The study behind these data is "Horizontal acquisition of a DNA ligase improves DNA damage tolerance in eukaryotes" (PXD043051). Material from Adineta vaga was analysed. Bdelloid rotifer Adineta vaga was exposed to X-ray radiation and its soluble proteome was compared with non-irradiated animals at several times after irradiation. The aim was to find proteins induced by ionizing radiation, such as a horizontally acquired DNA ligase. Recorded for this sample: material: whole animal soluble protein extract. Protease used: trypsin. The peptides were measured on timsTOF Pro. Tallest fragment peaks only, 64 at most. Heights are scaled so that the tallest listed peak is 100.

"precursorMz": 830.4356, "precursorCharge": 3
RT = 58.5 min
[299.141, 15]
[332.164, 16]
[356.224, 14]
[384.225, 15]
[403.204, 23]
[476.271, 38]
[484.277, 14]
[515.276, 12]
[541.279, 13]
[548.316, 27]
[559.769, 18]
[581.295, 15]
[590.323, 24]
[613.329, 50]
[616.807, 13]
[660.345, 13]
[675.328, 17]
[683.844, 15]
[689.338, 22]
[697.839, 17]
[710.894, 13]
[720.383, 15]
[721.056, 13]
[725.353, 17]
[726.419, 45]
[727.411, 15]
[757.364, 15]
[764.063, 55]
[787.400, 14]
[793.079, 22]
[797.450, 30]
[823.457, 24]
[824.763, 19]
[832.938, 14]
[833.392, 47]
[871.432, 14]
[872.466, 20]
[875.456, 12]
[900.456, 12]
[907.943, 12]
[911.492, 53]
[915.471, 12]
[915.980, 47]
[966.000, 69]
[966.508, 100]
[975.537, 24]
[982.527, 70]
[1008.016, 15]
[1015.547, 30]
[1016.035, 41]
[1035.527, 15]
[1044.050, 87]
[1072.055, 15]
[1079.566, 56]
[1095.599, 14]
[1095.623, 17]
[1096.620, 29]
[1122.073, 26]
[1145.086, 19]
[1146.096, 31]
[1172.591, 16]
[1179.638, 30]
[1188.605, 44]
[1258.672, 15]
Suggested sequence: ISMAGVTSK(cam)NNAYLANAIHEVTK
Estimated confidence: moderate
Fragment ions:
966.508 → y_17^2+ isotope
1044.050 → y_19^2+
982.527 → y_9
966.000 → y_17^2+
1079.566 → y_20^2+
911.492 → y_8
613.329 → y_5
726.419 → y_6
1188.605 → y_22^2+
476.271 → y_4
1015.547 → y_18^2+
797.450 → y_7
548.316 → y_10^2+
403.204 → b_4
689.338 → b_13-NH3^2+
1145.086 → y_21^2+
824.763 → p-NH3^3+
697.839 → b_13^2+
1095.623 → y_10
332.164 → b_3
1035.527 → y_19-NH3^2+
1258.672 → y_11
660.345 → b_7
541.279 → b_6-H2O
915.471 → y_16^2+